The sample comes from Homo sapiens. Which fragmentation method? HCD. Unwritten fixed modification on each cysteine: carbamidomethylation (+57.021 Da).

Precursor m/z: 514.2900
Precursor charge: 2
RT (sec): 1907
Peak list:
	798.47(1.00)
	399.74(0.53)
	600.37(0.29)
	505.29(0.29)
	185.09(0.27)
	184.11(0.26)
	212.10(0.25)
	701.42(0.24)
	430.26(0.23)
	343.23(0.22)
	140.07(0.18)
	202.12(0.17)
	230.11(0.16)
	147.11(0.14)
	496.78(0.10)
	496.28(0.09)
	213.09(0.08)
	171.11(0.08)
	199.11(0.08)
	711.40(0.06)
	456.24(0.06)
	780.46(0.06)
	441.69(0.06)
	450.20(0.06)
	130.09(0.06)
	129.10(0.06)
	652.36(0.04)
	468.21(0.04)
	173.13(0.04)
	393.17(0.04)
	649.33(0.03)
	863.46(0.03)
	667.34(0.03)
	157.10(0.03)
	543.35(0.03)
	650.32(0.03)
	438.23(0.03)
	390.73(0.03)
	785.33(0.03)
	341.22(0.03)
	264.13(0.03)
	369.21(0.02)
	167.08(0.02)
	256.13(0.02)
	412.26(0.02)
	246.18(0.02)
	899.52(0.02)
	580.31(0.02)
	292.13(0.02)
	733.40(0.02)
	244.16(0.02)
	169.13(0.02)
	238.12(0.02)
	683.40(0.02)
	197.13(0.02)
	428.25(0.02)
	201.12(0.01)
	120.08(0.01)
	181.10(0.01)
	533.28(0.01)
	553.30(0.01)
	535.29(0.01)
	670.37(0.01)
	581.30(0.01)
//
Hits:
#1 QTPTGLSPVK (prob. 0.99)
PTMs: none | Monoisotopic mass: 1026.5710 Da | Precursor mass error: -5.4 ppm | Backbone bonds with an ion: 9 of 9 | Protein: Prostaglandin reductase 3 (PTGR3, Q8N4Q0) | Protein's organism: Homo sapiens | Observed mass: 1026.565 Da | Order taken from the database: none
Labelled peaks: 129.10 [y1-H2O], 130.09 [y1-NH3], 147.11 [y1], 157.10 [internal SP-CO], 167.08 [internal SP-H2O], 169.13 [internal PV-CO], 171.11 [internal GL], 173.13 [internal LS-CO], 181.10 [internal TP-H2O], 185.09 [internal SP], 197.13 [internal PV], 199.11 [internal TP], 201.12 [internal LS], 202.12 [a2], 212.10 [b2-H2O], 213.09 [b2-NH3], 230.11 [b2], 238.12 [internal PTG-H2O], 246.18 [y2], 256.13 [internal PTG], 343.23 [y3], 369.21 [internal PTGL], 390.73 [y8-H2O²⁺], 399.74 [y8²⁺], 412.26 [y4-H2O], 430.26 [y4], 456.24 [internal PTGLS], 468.21 [b5-NH3], 505.29 [prec-H2O²⁺], 543.35 [y5], 553.30 [internal PTGLSP], 580.31 [b6-H2O], 600.37 [y6], 667.34 [b7-H2O], 683.40 [y7-H2O], 701.42 [y7], 780.46 [y8-H2O], 798.47 [y8], 863.46 [b9-H2O], 899.52 [y9]